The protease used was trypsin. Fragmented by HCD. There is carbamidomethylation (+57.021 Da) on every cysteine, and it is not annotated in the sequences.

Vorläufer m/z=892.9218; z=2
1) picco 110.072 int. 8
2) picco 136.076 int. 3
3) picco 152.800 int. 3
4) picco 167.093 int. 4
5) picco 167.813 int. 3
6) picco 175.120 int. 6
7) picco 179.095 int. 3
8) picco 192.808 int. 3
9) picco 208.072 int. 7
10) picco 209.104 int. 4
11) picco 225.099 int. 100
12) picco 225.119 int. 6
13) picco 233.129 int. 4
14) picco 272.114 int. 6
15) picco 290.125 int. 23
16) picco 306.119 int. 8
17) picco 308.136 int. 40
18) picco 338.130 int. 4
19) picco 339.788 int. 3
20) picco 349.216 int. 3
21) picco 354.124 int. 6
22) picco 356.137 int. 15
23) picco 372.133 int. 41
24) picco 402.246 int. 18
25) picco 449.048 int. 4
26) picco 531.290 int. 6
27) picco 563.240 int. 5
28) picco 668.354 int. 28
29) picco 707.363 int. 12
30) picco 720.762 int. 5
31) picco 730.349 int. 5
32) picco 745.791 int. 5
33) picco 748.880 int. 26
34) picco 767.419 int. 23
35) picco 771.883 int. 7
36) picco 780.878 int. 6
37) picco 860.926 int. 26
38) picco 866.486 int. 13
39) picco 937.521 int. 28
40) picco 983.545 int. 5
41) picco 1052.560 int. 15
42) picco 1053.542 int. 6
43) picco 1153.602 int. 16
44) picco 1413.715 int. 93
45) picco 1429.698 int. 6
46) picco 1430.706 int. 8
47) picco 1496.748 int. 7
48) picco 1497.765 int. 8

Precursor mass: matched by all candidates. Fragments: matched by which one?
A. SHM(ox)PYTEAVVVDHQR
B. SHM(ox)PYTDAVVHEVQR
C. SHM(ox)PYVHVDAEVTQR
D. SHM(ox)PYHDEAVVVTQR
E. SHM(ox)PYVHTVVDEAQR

Chosen: B (SHM(ox)PYTDAVVHEVQR).

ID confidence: high, 99%
Peak labels: 110.072 = immonium H | 136.076 = immonium Y | 175.120 = y1 | 225.099 = b2 | 308.136 = b3-CH4SO | 354.124 = b3-H2O | 372.133 = b3 | 402.246 = y3 | 531.290 = y4 | 668.354 = y5 | 707.363 = y12 2+ | 748.880 = y13-CH4SO 2+ | 767.419 = y6 | 780.878 = y13 2+ | 860.926 = prec-CH4SO 2+ | 866.486 = y7 | 937.521 = y8 | 1052.560 = y9 | 1153.602 = y10 | 1413.715 = y12 | 1496.748 = y13-CH4SO